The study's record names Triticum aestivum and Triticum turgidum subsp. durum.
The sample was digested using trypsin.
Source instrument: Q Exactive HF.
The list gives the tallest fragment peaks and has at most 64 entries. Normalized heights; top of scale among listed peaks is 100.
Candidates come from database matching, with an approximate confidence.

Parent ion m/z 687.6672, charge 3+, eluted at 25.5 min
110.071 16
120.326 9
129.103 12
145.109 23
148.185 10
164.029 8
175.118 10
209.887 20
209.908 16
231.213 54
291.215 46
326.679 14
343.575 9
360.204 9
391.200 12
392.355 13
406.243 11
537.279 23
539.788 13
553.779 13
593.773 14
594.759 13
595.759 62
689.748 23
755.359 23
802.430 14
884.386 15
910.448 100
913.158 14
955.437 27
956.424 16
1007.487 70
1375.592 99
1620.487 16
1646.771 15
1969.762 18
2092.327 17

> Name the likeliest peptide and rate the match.
(+42.01)-AEHK(+144.10)EEPVAESMMDK(+144.10)
Reliability: high
Close rivals: none

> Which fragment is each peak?
291.215 y1 +K(+144.10)
406.243 y2 +D
537.279 y3 +M
755.359 y5 +SM
884.386 y6 +E
955.437 y7 +A
326.679 b4^2+
391.200 b5^2+ +E
910.448 b6 +E
1007.487 b7 +P
553.779 b8^2+ +V
110.071 immonium H
145.109 tag ion

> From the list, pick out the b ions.
b4, b5, b6, b7 and b8.

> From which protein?
Reticulon-like protein (TRITD_3Bv1G165520, A0A9R1QL33, Triticum turgidum), residues 2 to 16; the same sequence is also encoded elsewhere (other genes: 4).

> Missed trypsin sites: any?
n = 1; after K4.